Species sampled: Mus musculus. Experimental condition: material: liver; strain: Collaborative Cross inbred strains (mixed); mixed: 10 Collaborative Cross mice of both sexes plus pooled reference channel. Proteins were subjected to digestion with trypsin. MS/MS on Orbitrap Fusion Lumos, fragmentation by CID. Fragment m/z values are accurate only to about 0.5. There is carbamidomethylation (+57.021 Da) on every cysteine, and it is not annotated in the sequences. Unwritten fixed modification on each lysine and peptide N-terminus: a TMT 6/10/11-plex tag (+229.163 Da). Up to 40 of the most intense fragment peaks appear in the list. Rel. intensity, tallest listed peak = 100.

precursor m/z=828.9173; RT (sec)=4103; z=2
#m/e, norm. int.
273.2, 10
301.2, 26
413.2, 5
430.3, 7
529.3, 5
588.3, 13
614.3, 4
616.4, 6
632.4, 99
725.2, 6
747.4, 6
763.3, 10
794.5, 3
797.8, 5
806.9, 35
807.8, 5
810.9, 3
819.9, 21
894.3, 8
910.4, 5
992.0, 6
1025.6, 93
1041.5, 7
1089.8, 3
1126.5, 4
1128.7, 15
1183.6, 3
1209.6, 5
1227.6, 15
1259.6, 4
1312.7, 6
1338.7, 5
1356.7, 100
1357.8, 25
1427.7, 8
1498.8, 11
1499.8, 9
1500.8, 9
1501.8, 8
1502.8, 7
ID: APMSFFDTTPTGR (0.99)
Modified residues: only the fixed ones | Elemental formula: C71[13C]4H114N17[15N]O22S | Error: +1.2 ppm | Stretches of unproven order: P10-R13
What each peak is: y12 1356.7, y6 632.4, b7 1025.6, b1 301.2, y12 isotope 1357.8, precursor-H2O²⁺ 819.9, y10 1128.7, b9 1227.6, a4 588.3, a1 273.2, b5 763.3, y8 894.3, y4 430.3, y9 1041.5, b4 616.4, y7 747.4, b9-H2O 1209.6, y4-NH3 413.2, b3 529.3, b6 910.4, y12-H2O 1338.7, b8 1126.5, y11 1259.6, y6-H2O 614.3